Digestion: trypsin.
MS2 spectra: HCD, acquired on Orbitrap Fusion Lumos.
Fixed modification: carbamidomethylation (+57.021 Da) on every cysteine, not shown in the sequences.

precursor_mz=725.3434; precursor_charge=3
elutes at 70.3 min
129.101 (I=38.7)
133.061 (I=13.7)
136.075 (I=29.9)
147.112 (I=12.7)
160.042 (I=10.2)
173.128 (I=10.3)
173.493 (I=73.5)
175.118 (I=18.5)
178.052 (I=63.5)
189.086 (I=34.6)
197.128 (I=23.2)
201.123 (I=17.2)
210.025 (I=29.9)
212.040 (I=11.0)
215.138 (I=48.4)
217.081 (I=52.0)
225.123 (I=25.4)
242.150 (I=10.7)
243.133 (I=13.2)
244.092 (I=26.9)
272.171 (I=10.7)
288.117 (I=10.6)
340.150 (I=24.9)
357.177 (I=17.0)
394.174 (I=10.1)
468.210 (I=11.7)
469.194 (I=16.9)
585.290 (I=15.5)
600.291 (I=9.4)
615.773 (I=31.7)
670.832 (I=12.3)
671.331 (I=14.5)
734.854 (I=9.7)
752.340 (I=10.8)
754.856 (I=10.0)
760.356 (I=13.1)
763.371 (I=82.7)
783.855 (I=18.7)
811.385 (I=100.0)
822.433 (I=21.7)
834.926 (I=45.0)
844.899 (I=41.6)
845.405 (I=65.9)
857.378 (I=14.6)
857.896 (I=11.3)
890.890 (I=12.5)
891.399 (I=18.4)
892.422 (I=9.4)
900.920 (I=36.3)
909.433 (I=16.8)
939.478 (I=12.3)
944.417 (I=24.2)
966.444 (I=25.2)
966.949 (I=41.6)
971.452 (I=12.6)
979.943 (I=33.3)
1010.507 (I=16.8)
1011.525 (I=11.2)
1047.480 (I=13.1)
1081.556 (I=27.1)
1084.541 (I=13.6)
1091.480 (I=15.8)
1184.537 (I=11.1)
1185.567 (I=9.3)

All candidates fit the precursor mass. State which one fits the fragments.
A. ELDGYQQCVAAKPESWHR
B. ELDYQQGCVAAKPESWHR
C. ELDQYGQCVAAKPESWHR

Choice C, ELDQYGQCVAAKPESWHR. Number of matched b and y ions: 10 for A, 10 for B and 12 for C.

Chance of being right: 99%
Fragment assignments: 175.118 (y1), 585.290 (y4), 811.385 (y6), 939.478 (y7), 1010.507 (y8), 1081.556 (y9), 670.832 (y11++), 734.854 (y12++), 763.371 (y13++), 844.899 (y14++), 966.444 (y16++), 243.133 (b2), 754.856 (y13-NH3++), 225.123 (b2-H2O), 340.150 (b3-H2O), 468.210 (b4-H2O), 469.194 (b4-NH3), 215.138 (a2), 242.150 (internal VAA), 357.177 (internal LDQ), 136.075 (immonium Y), 671.331 (y11++ 13C), 845.405 (y14++ 13C), 966.949 (y16++ 13C)